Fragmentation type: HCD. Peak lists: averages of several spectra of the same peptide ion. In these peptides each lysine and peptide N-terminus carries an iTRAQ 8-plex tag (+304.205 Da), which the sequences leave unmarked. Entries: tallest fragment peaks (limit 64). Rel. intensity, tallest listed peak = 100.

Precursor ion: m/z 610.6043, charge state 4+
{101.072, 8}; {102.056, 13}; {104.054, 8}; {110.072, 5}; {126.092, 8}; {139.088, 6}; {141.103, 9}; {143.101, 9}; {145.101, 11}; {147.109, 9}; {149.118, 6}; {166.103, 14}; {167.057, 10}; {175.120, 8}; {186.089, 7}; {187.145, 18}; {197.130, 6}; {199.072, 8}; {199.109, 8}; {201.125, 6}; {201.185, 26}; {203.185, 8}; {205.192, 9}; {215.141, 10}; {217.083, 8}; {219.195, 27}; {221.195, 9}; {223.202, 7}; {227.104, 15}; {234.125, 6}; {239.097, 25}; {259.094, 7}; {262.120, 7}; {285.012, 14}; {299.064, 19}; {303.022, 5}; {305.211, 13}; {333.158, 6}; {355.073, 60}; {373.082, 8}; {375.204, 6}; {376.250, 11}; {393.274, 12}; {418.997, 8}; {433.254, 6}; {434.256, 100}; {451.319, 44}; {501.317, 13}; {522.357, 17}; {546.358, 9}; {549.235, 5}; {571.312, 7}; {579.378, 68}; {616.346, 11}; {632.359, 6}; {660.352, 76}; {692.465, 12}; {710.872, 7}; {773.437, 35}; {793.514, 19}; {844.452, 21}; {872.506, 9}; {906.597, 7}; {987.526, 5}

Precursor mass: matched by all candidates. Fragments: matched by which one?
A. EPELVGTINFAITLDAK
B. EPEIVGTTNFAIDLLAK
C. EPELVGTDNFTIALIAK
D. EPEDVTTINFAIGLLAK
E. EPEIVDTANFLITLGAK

E

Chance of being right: 99%
Annotation: b1 (434.26), b3 (660.35), y3 (579.38), y1 (451.32), b4 (773.44), y5 (793.51), int IT-CO (187.15), y2 (522.36), int PE (227.10), tag ion (305.21), imm. E (102.06), y4 (692.47), int IT (215.14), b5 (872.51), int DT-H2O (199.07), int PE-CO (199.11), int DT (217.08), int AN (186.09), y6 (906.60), int NF (262.12), a3 (632.36), int IT-H2O (197.13), int ANF (333.16), int NF-CO (234.13), int NFL (375.20), b6 (987.53)